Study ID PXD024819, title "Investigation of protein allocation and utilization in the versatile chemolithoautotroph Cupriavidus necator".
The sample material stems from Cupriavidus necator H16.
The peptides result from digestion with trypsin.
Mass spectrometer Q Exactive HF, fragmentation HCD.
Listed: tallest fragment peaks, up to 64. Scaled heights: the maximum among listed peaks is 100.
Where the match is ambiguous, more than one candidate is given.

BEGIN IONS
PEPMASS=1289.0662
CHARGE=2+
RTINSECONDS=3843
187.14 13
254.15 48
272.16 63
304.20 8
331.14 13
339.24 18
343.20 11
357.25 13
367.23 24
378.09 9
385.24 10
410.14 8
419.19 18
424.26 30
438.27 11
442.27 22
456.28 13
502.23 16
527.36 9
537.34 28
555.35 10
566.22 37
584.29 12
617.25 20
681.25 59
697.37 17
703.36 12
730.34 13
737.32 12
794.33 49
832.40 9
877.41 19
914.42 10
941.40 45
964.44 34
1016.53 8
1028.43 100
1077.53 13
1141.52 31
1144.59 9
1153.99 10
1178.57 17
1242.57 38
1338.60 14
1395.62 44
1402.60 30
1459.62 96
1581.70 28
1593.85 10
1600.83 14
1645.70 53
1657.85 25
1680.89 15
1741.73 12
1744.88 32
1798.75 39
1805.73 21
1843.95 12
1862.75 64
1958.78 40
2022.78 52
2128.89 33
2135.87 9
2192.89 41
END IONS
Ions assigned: {"254.15": "b3-H2O", "272.16": "b3", "331.14": "internal GLC[Carbamidomethyl]", "343.20": "internal ATIG", "357.25": "a4", "367.23": "b4-H2O", "378.09": "internal C[Carbamidomethyl]GC[Carbamidomethyl]", "385.24": "b4", "419.19": "y3", "424.26": "b5-H2O", "442.27": "b5", "502.23": "y4-CH4SO", "527.36": "a6", "537.34": "b6-H2O", "555.35": "b6", "566.22": "y4", "617.25": "y5-CH4SO", "681.25": "y5", "697.37": "b7-H2O", "730.34": "y6-CH4SO", "794.33": "y6", "877.41": "y7-CH4SO", "914.42": "b9-H2O", "941.40": "y7", "964.44": "y8-CH4SO", "1028.43": "y8", "1141.52": "y9", "1178.57": "y10-CH4SO", "1242.57": "y10", "1338.60": "y11-CH4SO", "1395.62": "y12-CH4SO", "1402.60": "y11", "1459.62": "y12", "1581.70": "y13-CH4SO", "1645.70": "y13", "1741.73": "y14-CH4SO", "1798.75": "y15-CH4SO", "1805.73": "y14", "1862.75": "y15", "1958.78": "y16-CH4SO", "2022.78": "y16", "2128.89": "y18-CH4SO", "2135.87": "y17", "2192.89": "y18"}
Peptide matches: {"VATIGLC[Carbamidomethyl]GC[Carbamidomethyl]WGC[Carbamidomethyl]TLSFLDM[Oxidation]DER": 0.99}
Chemical formula: C108H169N29O36S4
Calculated mass: 2576.1168 Da
Mass error: +0.4 ppm
Matched intensity: 84%
Backbone bonds with an ion: 17 of 21